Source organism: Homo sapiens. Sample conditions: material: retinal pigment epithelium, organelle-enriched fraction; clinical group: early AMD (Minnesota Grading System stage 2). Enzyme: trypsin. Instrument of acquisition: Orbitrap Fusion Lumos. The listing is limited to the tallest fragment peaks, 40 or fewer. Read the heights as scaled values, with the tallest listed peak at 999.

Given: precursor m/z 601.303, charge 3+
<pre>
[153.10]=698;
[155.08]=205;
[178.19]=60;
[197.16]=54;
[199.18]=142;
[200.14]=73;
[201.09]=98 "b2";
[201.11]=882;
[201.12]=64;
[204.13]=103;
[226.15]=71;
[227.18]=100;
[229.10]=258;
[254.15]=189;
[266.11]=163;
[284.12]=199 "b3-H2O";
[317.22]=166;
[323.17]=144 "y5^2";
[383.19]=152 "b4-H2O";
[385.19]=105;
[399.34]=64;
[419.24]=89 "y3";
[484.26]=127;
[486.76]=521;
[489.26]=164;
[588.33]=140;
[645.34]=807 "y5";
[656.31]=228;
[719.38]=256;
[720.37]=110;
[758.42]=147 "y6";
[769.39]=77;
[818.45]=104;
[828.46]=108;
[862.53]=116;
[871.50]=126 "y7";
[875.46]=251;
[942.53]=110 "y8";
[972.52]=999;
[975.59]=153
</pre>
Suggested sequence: [+42.0106]-ASTVEGGDTALLPEFPR
ID confidence: 90%
PTMs: acetylation on the N-terminus; Matched intensity: 22%; Protein's organism: Homo sapiens; Measured neutral mass: 1800.887 Da; Order not fixed by the main ion series: A1-S2, T3-T9, P13-E14, F15-R17